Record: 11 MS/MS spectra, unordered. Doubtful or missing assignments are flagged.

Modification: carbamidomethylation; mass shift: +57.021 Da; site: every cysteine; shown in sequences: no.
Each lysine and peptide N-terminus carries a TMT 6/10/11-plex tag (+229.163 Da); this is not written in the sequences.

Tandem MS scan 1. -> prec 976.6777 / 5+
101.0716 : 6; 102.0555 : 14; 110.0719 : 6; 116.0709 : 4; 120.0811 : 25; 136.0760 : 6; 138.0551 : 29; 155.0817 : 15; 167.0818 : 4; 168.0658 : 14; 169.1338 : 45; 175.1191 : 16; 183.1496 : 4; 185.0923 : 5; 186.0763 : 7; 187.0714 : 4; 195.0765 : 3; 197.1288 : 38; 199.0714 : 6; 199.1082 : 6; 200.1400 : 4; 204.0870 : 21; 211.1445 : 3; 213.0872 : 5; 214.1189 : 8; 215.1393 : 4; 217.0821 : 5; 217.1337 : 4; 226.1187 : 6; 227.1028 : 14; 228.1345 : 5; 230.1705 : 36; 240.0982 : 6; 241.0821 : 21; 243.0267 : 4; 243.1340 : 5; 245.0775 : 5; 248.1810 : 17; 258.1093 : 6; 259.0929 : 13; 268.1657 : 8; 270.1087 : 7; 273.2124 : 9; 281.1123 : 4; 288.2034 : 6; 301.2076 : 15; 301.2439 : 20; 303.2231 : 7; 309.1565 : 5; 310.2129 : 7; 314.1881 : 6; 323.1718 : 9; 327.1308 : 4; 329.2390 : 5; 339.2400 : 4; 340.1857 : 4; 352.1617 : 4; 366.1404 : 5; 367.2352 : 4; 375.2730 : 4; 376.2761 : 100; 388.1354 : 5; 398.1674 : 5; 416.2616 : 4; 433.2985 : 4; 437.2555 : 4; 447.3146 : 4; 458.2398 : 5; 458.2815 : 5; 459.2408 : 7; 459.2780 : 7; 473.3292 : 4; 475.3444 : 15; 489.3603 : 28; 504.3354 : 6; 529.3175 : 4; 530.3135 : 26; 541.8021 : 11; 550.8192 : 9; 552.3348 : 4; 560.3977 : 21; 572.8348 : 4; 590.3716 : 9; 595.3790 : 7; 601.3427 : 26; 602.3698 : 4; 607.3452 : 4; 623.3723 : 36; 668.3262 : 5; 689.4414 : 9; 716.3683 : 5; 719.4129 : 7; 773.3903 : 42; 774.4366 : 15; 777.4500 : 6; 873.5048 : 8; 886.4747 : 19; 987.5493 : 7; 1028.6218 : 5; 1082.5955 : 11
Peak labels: none
Proposed peptide: not identified

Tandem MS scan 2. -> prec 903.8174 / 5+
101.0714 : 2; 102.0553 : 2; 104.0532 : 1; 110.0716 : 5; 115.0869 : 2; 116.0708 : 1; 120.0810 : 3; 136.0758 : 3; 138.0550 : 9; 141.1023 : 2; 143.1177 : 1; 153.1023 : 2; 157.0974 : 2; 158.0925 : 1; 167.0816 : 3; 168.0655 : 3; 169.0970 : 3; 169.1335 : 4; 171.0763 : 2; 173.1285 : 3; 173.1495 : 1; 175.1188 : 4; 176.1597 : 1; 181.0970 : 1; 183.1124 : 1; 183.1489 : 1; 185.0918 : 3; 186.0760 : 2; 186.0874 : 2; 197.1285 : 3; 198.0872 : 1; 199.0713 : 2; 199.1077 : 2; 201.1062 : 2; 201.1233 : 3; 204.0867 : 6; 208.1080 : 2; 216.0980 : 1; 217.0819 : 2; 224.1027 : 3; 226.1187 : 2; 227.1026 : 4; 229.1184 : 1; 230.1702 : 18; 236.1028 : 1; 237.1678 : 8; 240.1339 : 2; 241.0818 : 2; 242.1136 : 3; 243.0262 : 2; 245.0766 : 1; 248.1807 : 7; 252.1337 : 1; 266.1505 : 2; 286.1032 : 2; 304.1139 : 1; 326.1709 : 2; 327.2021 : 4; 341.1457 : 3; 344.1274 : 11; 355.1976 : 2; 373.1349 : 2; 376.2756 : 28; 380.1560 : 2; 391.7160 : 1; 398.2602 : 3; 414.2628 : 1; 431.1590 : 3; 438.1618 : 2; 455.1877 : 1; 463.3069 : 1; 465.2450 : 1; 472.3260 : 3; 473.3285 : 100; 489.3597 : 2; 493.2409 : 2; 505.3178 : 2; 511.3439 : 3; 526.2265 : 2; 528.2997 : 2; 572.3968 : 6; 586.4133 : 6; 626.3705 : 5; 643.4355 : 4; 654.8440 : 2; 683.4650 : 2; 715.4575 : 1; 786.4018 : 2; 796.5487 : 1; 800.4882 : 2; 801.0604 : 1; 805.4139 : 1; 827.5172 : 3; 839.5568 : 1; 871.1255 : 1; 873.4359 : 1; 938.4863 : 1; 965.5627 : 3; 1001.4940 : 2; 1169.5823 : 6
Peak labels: none
Proposed peptide: unknown

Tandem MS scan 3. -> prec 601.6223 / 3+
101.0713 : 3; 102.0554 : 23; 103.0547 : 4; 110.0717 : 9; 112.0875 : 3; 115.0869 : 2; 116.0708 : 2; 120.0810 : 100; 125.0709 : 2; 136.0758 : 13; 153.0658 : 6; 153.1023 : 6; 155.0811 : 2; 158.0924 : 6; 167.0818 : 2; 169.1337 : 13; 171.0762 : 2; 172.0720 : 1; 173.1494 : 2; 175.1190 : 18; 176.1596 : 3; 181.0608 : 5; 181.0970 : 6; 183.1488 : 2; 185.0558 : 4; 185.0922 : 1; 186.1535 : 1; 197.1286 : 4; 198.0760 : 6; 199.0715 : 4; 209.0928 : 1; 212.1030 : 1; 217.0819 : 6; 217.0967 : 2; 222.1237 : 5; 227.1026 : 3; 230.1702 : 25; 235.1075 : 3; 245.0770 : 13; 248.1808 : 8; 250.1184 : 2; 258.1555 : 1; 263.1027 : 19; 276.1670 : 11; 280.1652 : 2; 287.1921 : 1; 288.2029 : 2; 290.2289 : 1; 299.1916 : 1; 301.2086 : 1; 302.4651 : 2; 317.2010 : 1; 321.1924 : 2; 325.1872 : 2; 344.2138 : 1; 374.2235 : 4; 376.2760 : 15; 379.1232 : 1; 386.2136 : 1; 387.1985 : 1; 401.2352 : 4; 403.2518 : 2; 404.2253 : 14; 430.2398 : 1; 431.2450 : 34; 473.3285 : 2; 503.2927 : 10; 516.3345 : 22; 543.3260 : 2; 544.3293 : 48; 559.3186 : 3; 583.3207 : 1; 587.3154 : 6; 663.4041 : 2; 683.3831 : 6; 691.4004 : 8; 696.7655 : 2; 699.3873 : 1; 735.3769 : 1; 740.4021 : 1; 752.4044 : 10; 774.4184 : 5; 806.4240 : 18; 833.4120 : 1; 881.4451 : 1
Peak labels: 120.0810 -> imm(F) | 544.3293 -> b4 | 431.2450 -> b3 | 230.1702 -> tag ion | 102.0554 -> imm(E) | 516.3345 -> a4 | 263.1027 -> internal-FD | 806.4240 -> b6 | 175.1190 -> y1 | 404.2253 -> y3 | 245.0770 -> internal-DE | 169.1337 -> internal-PV-CO | 276.1670 -> y2 | 503.2927 -> y4 | 691.4004 -> b5 | 158.0924 -> y1-NH3 | 217.0819 -> internal-ES | 683.3831 -> y6-H3PO4 | 374.2235 -> b2 | 199.0715 -> internal-ES-H2O | 197.1286 -> internal-PV | 235.1075 -> internal-FD-CO | 101.0713 -> imm(Q) | 112.0875 -> imm(R-NH3) | 403.2518 -> a3 | 663.4041 -> a5 | 325.1872 -> internal-PVQ | 386.2136 -> y3-H2O | 387.1985 -> y3-NH3 | 287.1921 -> b1 | 583.3207 -> y5-NH3 | 258.1555 -> y2-H2O
Proposed peptide: GSGIFDEST(ph)PVQTR (0.85); GSGIFDES(ph)TPVQTR (0.10)
Too few site-determining ions to place the modification firmly.

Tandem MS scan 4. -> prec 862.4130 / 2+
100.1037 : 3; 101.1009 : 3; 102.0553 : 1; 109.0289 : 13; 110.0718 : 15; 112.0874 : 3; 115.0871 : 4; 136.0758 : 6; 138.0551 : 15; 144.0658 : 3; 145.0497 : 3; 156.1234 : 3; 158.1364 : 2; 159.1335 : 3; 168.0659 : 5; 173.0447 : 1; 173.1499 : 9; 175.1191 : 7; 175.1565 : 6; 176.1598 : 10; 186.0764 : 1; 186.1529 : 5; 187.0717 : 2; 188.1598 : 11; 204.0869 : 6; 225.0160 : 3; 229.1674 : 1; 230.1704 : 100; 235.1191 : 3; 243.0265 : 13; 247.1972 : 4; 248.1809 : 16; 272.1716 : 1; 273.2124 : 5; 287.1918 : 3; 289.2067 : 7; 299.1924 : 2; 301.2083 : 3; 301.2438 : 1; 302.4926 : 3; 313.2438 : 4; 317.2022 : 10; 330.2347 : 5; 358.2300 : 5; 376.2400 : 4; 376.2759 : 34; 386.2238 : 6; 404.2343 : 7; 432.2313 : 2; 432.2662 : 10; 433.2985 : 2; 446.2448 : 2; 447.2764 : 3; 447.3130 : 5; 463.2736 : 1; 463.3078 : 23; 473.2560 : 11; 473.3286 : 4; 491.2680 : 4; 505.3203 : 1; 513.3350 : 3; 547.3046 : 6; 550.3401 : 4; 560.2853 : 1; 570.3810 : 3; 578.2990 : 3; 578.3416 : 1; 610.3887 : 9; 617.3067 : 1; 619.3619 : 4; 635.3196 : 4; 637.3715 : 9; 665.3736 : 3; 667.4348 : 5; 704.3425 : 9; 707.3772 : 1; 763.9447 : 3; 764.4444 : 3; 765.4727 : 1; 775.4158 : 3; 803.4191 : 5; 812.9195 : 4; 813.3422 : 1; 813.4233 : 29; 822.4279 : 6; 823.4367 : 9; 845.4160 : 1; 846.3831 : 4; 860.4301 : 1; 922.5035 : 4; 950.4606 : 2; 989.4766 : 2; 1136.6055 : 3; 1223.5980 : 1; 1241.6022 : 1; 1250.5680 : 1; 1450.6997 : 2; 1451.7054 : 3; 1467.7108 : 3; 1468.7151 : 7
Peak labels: 230.1704 -> tag ion | 376.2759 -> y1 | 813.4233 -> p-H3PO4(2+) | 463.3078 -> y2 | 473.2560 -> b3-H2O | 317.2022 -> b1 | 823.4367 -> y6 | 637.3715 -> y4 | 704.3425 -> b6-H3PO4 | 404.2343 -> b2 | 289.2067 -> a1 | 386.2238 -> b2-H2O | 491.2680 -> b3 | 376.2400 -> a2 | 922.5035 -> y7 | 635.3196 -> b5 | 550.3401 -> y3 | 619.3619 -> y4-H2O | 578.2990 -> b4 | 989.4766 -> b9-H3PO4 | 1250.5680 -> b12-H3PO4 | 102.0553 -> imm(E) | 560.2853 -> b4-H2O | 860.4301 -> b8-H3PO4 | 463.2736 -> a3 | 617.3067 -> b5-H2O
Proposed peptide: SSSSGS(ph)VGESSSK (0.95)

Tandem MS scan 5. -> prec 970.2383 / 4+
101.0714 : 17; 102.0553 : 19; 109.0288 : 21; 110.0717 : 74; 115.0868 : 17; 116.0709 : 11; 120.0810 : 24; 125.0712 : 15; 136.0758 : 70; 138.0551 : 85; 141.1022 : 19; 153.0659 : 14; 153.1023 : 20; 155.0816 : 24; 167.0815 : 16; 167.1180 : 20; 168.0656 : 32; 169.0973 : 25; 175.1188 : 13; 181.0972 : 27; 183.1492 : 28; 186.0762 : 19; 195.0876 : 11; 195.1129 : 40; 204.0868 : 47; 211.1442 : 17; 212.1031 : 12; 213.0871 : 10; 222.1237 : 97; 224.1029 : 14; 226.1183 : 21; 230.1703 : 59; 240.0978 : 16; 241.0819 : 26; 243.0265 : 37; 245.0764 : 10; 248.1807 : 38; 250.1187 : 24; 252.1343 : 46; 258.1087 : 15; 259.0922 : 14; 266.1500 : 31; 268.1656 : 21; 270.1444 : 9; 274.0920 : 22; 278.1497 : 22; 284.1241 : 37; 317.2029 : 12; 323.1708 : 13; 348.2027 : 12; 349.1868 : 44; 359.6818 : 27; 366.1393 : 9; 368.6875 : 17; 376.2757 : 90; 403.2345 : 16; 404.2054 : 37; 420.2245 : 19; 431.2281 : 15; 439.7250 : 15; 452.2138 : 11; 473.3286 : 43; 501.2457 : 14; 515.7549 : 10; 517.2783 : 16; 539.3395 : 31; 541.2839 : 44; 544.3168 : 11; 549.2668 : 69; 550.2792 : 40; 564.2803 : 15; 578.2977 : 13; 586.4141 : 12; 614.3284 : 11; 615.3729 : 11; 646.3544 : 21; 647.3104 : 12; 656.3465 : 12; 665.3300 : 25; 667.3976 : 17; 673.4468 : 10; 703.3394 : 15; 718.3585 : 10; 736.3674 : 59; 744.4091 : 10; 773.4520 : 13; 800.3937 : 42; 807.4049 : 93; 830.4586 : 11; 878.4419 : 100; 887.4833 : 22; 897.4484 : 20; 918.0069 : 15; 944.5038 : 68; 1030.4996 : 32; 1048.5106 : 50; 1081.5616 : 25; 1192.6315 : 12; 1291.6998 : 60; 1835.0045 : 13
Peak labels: none
Proposed peptide: unknown

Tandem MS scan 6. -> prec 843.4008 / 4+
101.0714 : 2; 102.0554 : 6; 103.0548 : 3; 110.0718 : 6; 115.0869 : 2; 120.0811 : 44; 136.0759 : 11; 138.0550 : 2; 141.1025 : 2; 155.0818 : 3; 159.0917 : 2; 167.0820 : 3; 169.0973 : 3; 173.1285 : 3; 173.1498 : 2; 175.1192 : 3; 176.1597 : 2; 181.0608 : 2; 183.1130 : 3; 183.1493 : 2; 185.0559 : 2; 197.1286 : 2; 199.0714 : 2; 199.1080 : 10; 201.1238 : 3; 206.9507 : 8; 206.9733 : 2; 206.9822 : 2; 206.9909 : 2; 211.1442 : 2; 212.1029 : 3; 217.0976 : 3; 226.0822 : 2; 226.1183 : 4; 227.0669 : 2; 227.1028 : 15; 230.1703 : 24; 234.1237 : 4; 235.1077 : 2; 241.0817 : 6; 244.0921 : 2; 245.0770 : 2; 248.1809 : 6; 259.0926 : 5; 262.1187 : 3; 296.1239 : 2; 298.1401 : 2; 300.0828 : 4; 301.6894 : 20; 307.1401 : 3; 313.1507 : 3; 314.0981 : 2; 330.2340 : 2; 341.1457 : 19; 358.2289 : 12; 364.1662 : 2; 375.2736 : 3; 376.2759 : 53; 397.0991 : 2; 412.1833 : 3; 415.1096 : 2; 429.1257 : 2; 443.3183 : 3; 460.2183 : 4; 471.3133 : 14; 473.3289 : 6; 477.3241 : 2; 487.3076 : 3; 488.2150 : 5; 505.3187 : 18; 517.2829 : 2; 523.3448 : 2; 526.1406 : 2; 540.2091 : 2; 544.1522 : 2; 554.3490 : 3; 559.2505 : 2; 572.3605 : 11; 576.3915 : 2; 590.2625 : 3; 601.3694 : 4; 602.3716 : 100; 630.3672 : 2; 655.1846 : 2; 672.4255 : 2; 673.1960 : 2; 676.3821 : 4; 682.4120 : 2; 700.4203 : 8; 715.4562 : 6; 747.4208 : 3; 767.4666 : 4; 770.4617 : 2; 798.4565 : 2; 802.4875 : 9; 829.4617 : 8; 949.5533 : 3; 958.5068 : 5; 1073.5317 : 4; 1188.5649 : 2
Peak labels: none
Proposed peptide: unknown

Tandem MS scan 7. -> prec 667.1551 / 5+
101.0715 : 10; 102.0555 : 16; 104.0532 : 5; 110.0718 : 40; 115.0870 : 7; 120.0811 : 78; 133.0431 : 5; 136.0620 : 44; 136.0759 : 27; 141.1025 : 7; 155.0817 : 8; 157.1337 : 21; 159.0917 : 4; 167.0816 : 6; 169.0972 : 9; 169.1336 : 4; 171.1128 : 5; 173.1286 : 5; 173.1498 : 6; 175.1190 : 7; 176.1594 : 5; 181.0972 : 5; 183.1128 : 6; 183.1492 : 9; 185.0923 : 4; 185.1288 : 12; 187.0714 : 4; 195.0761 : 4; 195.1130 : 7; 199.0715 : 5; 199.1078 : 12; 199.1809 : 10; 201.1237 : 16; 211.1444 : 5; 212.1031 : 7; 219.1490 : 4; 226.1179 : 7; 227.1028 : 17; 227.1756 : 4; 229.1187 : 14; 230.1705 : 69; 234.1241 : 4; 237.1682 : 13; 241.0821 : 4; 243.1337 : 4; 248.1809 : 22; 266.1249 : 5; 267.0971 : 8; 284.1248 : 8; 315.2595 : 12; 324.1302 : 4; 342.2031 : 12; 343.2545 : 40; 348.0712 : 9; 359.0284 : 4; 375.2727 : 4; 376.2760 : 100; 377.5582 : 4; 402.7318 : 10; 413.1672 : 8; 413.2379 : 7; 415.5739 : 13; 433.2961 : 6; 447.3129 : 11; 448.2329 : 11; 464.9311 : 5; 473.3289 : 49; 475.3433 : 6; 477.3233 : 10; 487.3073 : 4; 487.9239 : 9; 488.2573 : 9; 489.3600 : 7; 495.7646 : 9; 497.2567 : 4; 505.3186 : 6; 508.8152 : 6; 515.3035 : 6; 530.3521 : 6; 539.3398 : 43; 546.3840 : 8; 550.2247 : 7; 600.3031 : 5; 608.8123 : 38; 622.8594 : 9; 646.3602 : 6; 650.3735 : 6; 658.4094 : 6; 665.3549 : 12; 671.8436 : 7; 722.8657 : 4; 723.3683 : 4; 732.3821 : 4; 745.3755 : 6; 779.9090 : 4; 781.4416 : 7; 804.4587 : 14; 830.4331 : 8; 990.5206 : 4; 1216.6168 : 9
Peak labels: none
Proposed peptide: unidentified

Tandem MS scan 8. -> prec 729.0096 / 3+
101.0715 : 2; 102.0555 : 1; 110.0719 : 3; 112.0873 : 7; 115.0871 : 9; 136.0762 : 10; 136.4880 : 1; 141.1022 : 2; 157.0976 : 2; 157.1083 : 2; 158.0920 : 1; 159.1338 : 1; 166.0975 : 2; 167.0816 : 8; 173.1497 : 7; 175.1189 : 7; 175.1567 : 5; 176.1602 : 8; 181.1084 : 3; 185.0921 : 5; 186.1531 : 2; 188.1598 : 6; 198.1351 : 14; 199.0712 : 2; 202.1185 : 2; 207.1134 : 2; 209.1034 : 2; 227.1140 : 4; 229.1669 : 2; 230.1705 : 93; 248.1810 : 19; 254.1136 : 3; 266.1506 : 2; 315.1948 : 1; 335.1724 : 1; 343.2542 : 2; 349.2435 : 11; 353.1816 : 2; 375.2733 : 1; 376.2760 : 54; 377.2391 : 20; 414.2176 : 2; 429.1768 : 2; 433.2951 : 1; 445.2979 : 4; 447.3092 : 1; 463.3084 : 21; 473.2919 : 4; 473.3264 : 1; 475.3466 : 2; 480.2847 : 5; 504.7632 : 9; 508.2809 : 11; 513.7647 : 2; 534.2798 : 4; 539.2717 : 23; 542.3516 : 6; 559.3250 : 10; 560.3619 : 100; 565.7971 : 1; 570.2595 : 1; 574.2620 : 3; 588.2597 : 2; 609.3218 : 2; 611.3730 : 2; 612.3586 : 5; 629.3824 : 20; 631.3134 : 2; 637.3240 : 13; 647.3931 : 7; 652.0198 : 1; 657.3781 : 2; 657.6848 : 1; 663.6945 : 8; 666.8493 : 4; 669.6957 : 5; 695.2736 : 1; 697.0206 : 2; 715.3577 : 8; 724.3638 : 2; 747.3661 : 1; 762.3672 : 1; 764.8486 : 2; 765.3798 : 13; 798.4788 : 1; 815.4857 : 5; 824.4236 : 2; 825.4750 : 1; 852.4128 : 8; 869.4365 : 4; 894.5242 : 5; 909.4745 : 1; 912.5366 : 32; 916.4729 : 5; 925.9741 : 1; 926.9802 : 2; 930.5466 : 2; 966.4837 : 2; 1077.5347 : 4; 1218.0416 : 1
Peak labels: 560.3619 -> y3 | 230.1705 -> tag ion | 376.2760 -> y1 | 912.5366 -> y7-H3PO4 | 539.2717 -> b7-H3PO4(2+) | 463.3084 -> y2 | 629.3824 -> y4-H3PO4 | 377.2391 -> b1 | 637.3240 -> b3 | 765.3798 -> b4 | 349.2435 -> a1 | 508.2809 -> b2 | 504.7632 -> b6(2+) | 167.0816 -> internal-PS-H2O | 852.4128 -> b5 | 112.0873 -> imm(R-NH3) | 542.3516 -> y3-H2O | 480.2847 -> a2 | 815.4857 -> y6-H3PO4 | 185.0921 -> internal-PS | 445.2979 -> y2-H2O | 1077.5347 -> b7-H3PO4 | 157.0976 -> internal-PS-CO | 631.3134 -> b9-H3PO4(2+) | 101.0715 -> imm(Q) | 588.2597 -> b7(2+) | 609.3218 -> a3 | 824.4236 -> a5 | 315.1948 -> y4-H3PO4(2+) | 747.3661 -> b4-H2O | 102.0555 -> imm(E)
Proposed peptide: FMEQSRS(ph)PSVS(ph)PSK (0.95)

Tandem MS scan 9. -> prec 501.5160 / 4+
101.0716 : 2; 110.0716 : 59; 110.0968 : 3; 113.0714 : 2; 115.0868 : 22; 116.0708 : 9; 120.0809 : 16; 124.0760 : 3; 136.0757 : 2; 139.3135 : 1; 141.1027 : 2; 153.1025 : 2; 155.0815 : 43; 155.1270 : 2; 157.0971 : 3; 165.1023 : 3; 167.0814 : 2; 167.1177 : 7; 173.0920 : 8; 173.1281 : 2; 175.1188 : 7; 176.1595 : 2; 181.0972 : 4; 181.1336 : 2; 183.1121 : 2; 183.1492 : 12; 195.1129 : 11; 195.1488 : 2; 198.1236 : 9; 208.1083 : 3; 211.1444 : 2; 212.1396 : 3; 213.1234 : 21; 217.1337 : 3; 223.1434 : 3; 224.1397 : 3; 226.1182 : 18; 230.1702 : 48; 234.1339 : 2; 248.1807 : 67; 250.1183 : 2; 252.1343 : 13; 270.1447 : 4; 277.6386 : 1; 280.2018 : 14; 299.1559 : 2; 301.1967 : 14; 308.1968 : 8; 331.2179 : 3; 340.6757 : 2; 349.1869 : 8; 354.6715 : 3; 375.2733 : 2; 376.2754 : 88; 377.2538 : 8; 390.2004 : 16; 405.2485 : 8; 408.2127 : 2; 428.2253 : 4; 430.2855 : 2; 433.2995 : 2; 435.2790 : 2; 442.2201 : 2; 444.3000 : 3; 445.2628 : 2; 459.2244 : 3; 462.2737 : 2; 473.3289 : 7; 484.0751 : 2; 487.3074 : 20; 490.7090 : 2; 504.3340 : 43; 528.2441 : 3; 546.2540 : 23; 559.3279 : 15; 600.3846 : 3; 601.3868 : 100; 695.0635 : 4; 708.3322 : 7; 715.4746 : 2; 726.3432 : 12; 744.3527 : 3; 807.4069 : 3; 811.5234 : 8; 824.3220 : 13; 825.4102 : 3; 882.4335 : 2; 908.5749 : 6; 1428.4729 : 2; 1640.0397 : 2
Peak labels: 601.3868 -> y3 | 376.2754 -> y1 | 230.1702 -> tag ion | 504.3340 -> y2 | 546.2540 -> b3-H3PO4 | 487.3074 -> y2-NH3 | 390.2004 -> b1 | 301.1967 -> y3(2+) | 252.1343 -> internal-GPP | 824.3220 -> b5-H2O | 811.5234 -> y5 | 405.2485 -> internal-PPPL | 349.1869 -> internal-GPPP | 308.1968 -> internal-PPL | 908.5749 -> y6 | 744.3527 -> b5-H3PO4 | 459.2244 -> b2-H2O | 101.0716 -> imm(Q)
Proposed peptide: CSS(ph)PTVGPPPLPQK (0.80); CS(ph)SPTVGPPPLPQK (0.15)
Too few site-determining ions to place the modification firmly.

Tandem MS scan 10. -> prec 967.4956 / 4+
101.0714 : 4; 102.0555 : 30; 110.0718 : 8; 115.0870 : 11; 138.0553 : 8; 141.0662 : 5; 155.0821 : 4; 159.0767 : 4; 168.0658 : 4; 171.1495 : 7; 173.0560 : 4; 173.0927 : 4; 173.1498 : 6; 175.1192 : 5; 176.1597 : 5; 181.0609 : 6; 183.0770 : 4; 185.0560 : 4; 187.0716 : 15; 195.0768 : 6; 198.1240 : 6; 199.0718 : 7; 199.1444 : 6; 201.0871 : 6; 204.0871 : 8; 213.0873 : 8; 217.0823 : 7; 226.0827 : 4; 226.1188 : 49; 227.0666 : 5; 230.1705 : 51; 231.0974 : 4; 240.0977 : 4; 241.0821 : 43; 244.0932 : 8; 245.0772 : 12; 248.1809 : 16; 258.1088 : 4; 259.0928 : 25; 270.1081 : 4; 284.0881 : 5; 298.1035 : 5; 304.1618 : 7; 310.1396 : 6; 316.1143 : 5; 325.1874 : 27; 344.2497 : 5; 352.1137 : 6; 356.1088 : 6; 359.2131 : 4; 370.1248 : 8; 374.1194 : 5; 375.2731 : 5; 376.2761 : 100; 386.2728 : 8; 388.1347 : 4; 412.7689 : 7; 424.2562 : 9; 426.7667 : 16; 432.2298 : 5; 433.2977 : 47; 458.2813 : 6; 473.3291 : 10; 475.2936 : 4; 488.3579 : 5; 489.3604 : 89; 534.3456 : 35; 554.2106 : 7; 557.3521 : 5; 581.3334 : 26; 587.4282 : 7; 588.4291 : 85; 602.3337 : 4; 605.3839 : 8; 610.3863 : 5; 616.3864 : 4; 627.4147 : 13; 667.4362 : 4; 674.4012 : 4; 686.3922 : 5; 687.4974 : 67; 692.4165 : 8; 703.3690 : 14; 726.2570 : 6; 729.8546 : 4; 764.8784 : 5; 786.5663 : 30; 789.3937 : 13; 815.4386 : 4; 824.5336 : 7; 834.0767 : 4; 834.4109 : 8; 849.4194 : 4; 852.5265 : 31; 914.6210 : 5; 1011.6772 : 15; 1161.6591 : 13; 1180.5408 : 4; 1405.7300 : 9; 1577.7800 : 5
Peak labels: 376.2761 -> y1 | 489.3604 -> y2 | 588.4291 -> y3 | 687.4974 -> y4 | 230.1705 -> tag ion | 226.1188 -> internal-QP | 852.5265 -> b5 | 786.5663 -> y5 | 102.0555 -> imm(E) | 325.1874 -> internal-PQV | 581.3334 -> b8(2+) | 426.7667 -> b5(2+) | 1011.6772 -> y7 | 703.3690 -> b10(2+) | 789.3937 -> b12(2+) | 627.4147 -> b3 | 1161.6591 -> b8 | 245.0772 -> internal-DE | 424.2562 -> internal-PQVV | 1405.7300 -> b10 | 110.0718 -> imm(H) | 386.2728 -> b1 | 213.0873 -> internal-PD | 554.2106 -> internal-PPDED | 171.1495 -> internal-VV-CO | 824.5336 -> a5 | 217.0823 -> internal-DE-CO | 356.1088 -> internal-EDE-H2O | 199.1444 -> internal-VV | 198.1240 -> internal-QP-CO | 310.1396 -> internal-PPD | 374.1194 -> internal-EDE | 610.3863 -> b3-NH3 | 344.2497 -> y4(2+) | 227.0666 -> internal-DE-H2O | 914.6210 -> y6 | 1577.7800 -> b12 | 475.2936 -> b6(2+) | 173.0560 -> internal-DG | 101.0714 -> imm(Q) | 240.0977 -> internal-EQ-H2O | 602.3337 -> internal-DKE | 258.1088 -> internal-EQ
Proposed peptide: RIQPQPPDEDGDHS(ph)DKEDEQPQVVVLK via the M+1 peak (0.99)

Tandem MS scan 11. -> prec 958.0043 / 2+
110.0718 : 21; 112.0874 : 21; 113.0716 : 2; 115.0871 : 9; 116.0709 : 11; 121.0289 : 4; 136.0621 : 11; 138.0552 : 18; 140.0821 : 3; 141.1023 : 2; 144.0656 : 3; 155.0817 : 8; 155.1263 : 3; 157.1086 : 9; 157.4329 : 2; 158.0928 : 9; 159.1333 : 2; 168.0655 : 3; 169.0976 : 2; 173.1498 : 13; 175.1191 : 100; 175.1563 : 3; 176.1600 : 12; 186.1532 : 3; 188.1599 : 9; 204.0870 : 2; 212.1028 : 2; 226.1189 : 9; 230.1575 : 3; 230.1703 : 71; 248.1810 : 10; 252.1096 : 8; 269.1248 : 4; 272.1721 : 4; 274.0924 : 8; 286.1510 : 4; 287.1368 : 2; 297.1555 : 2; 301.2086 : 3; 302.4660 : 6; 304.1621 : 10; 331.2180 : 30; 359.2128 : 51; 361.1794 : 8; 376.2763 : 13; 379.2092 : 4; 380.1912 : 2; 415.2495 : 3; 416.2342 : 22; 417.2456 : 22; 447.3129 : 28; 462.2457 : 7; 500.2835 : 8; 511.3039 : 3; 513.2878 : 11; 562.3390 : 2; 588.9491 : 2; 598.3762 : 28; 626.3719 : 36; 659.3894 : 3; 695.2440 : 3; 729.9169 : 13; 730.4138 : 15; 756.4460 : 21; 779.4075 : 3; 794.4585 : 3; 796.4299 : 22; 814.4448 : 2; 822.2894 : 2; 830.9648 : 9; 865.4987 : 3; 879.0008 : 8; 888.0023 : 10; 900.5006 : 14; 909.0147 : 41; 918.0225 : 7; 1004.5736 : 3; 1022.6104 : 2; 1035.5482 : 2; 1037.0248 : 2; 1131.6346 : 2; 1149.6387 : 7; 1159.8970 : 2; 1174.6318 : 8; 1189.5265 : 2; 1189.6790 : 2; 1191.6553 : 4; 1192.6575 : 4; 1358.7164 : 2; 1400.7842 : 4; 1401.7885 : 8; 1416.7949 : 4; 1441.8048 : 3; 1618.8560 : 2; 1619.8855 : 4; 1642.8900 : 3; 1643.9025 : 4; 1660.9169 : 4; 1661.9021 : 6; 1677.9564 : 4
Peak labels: 175.1191 -> y1 | 230.1703 -> tag ion | 359.2128 -> b1 | 909.0147 -> p-H3PO4(2+) | 626.3719 -> b4 | 331.2180 -> a1 | 598.3762 -> a4 | 796.4299 -> y8-H3PO4 | 417.2456 -> y3 | 416.2342 -> b2 | 112.0874 -> imm(R-NH3) | 730.4138 -> y15-H3PO4(2+) 13C | 729.9169 -> y15-H3PO4(2+) | 513.2878 -> b3 | 304.1621 -> y2 | 158.0928 -> y1-NH3 | 226.1189 -> internal-PAG | 157.1086 -> y1-H2O | 500.2835 -> y4-H3PO4 | 155.0817 -> internal-GP | 1401.7885 -> y14-H3PO4 | 1192.6575 -> y12-H3PO4 13C | 286.1510 -> y2-H2O | 1400.7842 -> b13-H3PO4 | 1191.6553 -> y12-H3PO4 | 794.4585 -> b6 | 865.4987 -> b7 | 1004.5736 -> b8-NH3 | 511.3039 -> b8(2+) | 169.0976 -> internal-PA | 297.1555 -> internal-PAGA | 287.1368 -> y2-NH3 | 141.1023 -> internal-PA-CO
Proposed peptide: EGPLPAARPAGAT(ph)LER (0.99)

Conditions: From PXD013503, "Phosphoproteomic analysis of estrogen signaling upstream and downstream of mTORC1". The sample material stems from Homo sapiens. Mass spectrometer: Q Exactive.